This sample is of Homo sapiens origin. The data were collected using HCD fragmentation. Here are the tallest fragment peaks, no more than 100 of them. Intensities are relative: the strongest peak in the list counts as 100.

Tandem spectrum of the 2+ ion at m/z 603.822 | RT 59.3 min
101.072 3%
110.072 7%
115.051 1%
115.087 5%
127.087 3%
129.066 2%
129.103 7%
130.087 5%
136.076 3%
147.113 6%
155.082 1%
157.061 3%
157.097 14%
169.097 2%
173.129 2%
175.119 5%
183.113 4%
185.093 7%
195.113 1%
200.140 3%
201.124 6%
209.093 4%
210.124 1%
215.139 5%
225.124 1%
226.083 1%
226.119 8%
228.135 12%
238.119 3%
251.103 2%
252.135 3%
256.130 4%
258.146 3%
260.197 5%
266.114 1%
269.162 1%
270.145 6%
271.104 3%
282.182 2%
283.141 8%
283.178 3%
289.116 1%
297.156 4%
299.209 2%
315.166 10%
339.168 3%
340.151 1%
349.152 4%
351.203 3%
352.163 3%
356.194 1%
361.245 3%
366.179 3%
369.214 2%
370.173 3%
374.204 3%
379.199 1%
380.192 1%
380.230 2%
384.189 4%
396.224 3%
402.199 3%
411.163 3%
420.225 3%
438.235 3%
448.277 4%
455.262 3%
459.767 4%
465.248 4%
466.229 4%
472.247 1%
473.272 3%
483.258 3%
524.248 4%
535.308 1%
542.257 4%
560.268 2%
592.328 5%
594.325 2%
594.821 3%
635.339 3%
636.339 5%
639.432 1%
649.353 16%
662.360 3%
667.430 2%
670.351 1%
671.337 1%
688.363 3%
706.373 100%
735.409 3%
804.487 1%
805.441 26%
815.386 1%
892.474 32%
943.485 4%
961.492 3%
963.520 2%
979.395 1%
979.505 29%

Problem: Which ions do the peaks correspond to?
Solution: 147.113: y1+ +K; 260.197: y2+ +I; 361.245: y3+ +T; 448.277: y4+ +S; 535.308: y5+ +S; 592.328: y6+ +G; 649.353: y7+ +G; 706.373: y8+ +G; 805.441: y9+ +V; 892.474: y10+ +S; 979.505: y11+ +S; 115.051: b2+ +GG; 228.135: b3+ +L; 315.166: b4+ +S; 402.199: b5+ +S; 129.103: y1-H2O+; 130.087: y1-NH3+; 688.363: y8-H2O+; 961.492: y11-H2O+; 210.124: b3-H2O+; 297.156: b4-H2O+; 384.189: b5-H2O+; 483.258: b6-H2O+; 200.140: a3+; 374.204: a5+; 594.821: precursor-H2O++; 157.097: int. VG; 173.129: int. LS-CO; 183.113: int. LS-H2O; 201.124: int. LS; 215.139: int. TI; 258.146: int. GLS; 289.116: int. GGSS

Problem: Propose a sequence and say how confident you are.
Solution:
1) GGLSSVGGGSSTIK, 0.99

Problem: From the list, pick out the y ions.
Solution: y1, y2, y3, y4, y5, y6, y7, y8, y9, y10 and y11.

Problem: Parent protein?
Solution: Keratin, type II cytoskeletal 6A (KRT6A, P02538), residues 537 to 550; number of other genes with the same peptide: 2.